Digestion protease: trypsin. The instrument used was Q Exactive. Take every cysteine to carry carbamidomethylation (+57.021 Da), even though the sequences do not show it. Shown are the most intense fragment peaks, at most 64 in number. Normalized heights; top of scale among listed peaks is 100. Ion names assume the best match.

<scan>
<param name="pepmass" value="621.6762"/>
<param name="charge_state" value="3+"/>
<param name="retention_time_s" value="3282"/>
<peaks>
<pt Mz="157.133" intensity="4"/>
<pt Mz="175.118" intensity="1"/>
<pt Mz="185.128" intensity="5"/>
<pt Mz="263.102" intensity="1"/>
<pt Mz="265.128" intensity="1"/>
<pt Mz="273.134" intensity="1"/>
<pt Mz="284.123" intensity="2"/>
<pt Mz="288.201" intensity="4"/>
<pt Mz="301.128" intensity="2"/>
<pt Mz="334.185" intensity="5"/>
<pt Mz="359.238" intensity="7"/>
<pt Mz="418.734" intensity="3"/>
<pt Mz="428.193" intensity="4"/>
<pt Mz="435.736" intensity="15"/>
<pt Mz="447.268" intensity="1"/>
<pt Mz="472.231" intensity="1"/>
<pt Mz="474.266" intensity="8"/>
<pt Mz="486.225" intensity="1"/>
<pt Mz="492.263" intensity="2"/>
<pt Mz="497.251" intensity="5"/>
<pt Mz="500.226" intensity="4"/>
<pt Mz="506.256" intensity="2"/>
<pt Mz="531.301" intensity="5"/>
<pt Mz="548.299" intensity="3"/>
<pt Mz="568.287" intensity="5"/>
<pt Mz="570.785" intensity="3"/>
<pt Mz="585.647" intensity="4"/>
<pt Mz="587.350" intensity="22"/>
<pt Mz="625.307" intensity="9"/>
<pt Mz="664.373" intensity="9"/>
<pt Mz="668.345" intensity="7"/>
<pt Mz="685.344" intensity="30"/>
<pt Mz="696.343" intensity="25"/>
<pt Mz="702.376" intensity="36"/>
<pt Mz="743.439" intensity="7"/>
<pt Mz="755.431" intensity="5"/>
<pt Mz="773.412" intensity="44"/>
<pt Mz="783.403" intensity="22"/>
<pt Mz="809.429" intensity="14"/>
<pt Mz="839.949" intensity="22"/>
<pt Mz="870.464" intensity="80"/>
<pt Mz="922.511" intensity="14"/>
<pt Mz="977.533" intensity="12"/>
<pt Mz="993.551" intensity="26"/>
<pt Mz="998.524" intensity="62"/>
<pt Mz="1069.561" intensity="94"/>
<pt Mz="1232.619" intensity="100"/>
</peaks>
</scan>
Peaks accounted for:
y1 +R 175.12
y2 +I 288.20
y3 +A 359.24
y4 +D 474.27
y5 +I 587.35
y6 +D 702.38
y7 +A 773.41
y8 +P 870.46
y8^2+ 435.74
y10 +GA 998.52
y11 +A 1069.56
y12 +Y 1232.62
y13^2+ +H 685.34
y15^2+ +PV 783.40
y16^2+ +I 839.95
b2 +AI 185.13
b9 922.51
b10 +A 993.55
a2 157.13
int HY-28 273.13
int PAD 284.12
int HY 301.13
int PVH 334.19
int IPVH 447.27
int PVHY 497.25
int PVHYA 568.29
int PVHYAG 625.31
Top candidate: AIIPVHYAGAPADIDAIR - confident, 99%
Molecular formula: C85H135N23O24; Theoretical neutral mass: 1862.0050 Da; Precursor error: +0.9 ppm; Bond coverage: 15 of 17; Residues whose order the peaks leave open: A1-I2, P4-V5